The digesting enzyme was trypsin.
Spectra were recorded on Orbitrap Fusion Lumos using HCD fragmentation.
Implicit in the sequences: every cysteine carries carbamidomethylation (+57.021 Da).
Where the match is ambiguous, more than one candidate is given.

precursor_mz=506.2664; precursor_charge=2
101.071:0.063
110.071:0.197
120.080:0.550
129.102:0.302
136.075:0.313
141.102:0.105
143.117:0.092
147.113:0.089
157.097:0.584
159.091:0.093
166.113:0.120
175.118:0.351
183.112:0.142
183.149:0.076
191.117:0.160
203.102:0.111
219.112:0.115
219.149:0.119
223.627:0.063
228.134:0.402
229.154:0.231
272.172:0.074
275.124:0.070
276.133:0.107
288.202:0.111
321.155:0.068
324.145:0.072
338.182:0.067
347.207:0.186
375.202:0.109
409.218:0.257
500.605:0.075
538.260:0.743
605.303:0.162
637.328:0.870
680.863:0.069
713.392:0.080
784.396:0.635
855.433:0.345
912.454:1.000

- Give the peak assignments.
  - 175.12: y1
- 338.18: y2
- 409.22: y3
- 538.26: y4
- 637.33: y5
- 784.40: y6
- 855.43: y7
- 912.45: y8
- 157.10: b2
- 228.13: b3
- 375.20: b4
- 321.16: y2-NH3
- 129.10: a2
- 347.21: a4
- 191.12: internal-AF-CO
- 219.11: internal-AF
- 276.13: internal-GAF
- 120.08: imm. F
- 136.08: imm. Y

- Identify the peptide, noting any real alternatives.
    VGAFVEAYR [99%]

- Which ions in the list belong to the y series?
  y1, y2, y3, y4, y5, y6, y7 and y8.

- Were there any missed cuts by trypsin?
  Count: 0.

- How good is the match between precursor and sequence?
  Using the theoretical m/z of 506.2665, one obtains an error of -0.3 ppm.